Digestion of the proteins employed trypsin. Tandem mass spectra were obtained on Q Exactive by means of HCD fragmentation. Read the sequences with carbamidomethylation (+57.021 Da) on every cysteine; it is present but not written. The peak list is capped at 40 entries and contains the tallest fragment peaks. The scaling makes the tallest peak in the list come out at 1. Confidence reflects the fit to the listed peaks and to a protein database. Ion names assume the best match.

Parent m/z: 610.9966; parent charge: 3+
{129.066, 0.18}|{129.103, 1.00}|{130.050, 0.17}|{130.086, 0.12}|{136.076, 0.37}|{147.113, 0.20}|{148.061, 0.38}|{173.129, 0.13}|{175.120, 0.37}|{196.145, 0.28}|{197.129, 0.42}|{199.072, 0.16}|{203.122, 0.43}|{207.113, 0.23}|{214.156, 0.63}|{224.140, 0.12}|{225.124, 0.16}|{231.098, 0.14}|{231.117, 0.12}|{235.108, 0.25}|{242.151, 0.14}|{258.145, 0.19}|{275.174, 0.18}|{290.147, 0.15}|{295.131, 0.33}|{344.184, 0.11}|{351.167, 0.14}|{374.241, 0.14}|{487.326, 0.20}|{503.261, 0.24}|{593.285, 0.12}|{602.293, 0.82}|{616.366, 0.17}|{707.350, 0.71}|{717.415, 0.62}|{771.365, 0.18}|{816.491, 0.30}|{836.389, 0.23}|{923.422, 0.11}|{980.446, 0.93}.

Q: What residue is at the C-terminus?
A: Lysine, i.e. K.

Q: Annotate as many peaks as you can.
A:
- y1 +K, 147.113
- y2 +Q, 275.174
- y3 +V, 374.241
- y4 +L, 487.326
- y5 +E, 616.366
- y6 +T, 717.415
- y7 +V, 816.491
- b2 +MV, 231.117
- y1-H2O, 129.103
- y1-NH3, 130.086
- y2-NH3, 258.145
- a2, 203.122
- int(TEL), 344.184

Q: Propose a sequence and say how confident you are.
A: {"MVKPGAENSTVTELVQK": "99%"}
Probable second peptide in the scan: QIGSEGFNVDR (2+), giving y1 175.120, b2 242.151, y2 290.147, y4 503.261, y6 707.350, y7 836.389, y8 923.422, y9 980.446